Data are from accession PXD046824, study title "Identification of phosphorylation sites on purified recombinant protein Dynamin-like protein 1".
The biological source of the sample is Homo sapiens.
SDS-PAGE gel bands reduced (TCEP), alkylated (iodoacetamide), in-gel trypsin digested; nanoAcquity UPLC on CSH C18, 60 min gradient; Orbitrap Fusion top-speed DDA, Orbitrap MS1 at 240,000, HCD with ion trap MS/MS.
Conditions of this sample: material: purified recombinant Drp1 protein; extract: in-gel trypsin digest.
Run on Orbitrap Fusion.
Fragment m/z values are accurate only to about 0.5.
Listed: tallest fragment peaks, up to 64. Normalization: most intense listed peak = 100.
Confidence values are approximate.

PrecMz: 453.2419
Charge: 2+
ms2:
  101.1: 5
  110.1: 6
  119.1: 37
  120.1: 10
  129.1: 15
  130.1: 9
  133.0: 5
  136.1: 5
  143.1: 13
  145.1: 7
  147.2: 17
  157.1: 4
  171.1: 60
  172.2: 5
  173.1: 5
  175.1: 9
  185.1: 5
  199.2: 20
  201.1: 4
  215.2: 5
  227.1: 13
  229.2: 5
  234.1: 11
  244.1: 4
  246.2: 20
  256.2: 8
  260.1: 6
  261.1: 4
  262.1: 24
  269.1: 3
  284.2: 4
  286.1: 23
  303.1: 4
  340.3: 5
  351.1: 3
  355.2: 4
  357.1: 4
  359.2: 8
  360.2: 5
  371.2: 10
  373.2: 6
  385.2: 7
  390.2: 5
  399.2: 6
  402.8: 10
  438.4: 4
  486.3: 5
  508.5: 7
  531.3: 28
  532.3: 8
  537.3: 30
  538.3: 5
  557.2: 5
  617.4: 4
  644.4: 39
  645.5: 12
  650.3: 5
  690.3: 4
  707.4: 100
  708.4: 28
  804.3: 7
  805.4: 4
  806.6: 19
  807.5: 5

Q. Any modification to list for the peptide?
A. Yes, it carries oxidation on M5.

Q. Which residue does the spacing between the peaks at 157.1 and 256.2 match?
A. A gap of 99.1 fits valine (V), residue mass 99.1.

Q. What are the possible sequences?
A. VGVIM(+15.99)QDK
How sure: fairly confident
Alternatives: VVGIM(+15.99)QDK (doubtful)
The order of two neighbouring residues is in doubt.

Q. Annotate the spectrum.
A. 147.2 -> y1 +K, 262.1 -> y2 +D, 390.2 -> y3 +Q, 537.3 -> y4 +M(+15.99), 650.3 -> y5 +I, 806.6 -> y7 +GV, 157.1 -> b2 +VG, 256.2 -> b3 +V, 644.4 -> b6 +IM(+15.99)Q, 373.2 -> y3-NH3, 129.1 -> a2 or y1-H2O, 538.3 -> y4 M+1, 645.5 -> b6 M+1, 807.5 -> y7 M+1